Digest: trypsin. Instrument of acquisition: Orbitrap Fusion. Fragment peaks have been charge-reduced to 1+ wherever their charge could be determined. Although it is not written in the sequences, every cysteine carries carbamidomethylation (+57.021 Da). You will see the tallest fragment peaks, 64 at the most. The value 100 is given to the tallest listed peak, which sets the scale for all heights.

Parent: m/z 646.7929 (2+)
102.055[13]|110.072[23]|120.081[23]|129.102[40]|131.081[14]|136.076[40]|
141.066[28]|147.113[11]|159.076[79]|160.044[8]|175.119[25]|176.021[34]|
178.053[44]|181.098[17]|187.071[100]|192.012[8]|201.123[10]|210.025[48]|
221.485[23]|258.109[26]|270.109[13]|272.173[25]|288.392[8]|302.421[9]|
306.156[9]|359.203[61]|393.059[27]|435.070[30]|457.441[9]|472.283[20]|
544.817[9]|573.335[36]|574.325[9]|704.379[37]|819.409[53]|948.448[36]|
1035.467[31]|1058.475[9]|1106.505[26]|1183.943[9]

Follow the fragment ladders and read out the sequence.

The uncharged mass of the precursor at m/z 646.7929 (2+) is 1291.571 Da.

y ions, from the C-terminus, starting at water plus a proton (19.018):
y1 175.119: +156.101 = R
y2 272.173: +97.054 = P
y3 359.203: +87.030 = S
y4 472.283: +113.080 = L/I
y5 573.335: +101.052 = T
y6 704.379: +131.044 = M
y7 819.409: +115.030 = D
y8 948.448: +129.039 = E
y9 1035.467: +87.019 = S
y10 1106.505: +71.038 = A
Last y -> MH+ (whole peptide): 186.07 = possibly W, or A + D, or E + G (order not shown)

Reading from the N-terminal end, the b series starts at a proton (1.007):
b(n) 187.071: +186.064 = possibly W, or A + D, or E + G (order not shown)
b(n) 258.109: +71.038 = A

The steps fix {186.064}ASEDMTLSPR, where a mass stands for residues that they leave open. Read L as L or I.

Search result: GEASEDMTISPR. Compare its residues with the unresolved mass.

GE accounts for the 186.064 gap (calc. 186.064).
Peptide mass: 1291.571 Da (calculated).

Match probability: 0.99
Matched peaks:
b2: 187.07
a2: 159.08
y3: 359.20
y7: 819.41
y6: 704.38
y8: 948.45
y5: 573.34
y9: 1035.47
y10: 1106.51
b3: 258.11
y1: 175.12
y2: 272.17
y4: 472.28
E immonium: 102.06
internal-IS: 201.12